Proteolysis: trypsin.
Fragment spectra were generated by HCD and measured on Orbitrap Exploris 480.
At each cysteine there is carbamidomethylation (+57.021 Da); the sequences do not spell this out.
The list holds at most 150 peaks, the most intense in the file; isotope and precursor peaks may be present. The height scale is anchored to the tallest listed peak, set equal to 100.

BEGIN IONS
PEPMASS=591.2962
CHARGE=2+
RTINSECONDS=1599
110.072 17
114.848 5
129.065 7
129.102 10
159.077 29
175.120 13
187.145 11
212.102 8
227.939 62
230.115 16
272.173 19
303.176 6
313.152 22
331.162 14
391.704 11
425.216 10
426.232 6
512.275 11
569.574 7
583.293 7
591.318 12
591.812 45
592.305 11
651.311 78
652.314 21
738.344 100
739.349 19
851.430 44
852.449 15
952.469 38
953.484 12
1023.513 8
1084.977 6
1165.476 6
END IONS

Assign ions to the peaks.
175.120: y1 +R
425.216: y3 +SY
651.311: y5 +PE
738.344: y6 +S
851.430: y7 +L
952.469: y8 +T
1023.513: y9 +A
159.077: b2 +TG
230.115: b3 +A
331.162: b4 +T
212.102: b3-18
313.152: b4-18
426.232: b5-18
129.065: internal GA
652.314: y5 iso1
739.349: y6 iso1

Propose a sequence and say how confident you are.
TGATLSPESYR (confidence 0.99)